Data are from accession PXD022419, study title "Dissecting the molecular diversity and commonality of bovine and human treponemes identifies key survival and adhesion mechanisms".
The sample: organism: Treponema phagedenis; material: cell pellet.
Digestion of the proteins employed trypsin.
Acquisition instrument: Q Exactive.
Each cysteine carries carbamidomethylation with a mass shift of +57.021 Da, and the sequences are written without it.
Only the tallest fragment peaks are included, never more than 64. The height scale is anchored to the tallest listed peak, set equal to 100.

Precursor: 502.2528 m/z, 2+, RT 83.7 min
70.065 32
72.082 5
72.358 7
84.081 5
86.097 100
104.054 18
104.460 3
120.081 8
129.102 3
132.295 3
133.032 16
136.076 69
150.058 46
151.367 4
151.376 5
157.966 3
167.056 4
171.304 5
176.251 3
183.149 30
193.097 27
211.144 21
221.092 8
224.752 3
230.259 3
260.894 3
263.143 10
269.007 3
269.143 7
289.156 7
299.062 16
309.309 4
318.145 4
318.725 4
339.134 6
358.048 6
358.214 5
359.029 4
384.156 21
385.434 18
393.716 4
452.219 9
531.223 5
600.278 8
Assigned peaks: 150.058 y1 +M, 263.143 y2 +I, 221.092 b2 +GY, 384.156 b3 +Y, 531.223 b4 +F, 358.214 y3-H2O, 193.097 a2, 183.149 internal PI-CO, 211.144 internal PI, 70.065 imm P, 86.097 imm L/I, 104.054 imm M, 120.081 imm F, 136.076 imm Y
Potential peptides:
#1 GYYFPIIM (confidence 95%)
Mods: none
Calculated mass: 1002.4885 Da
Explained intensity: 70%
Specificity: one end was not made by the enzyme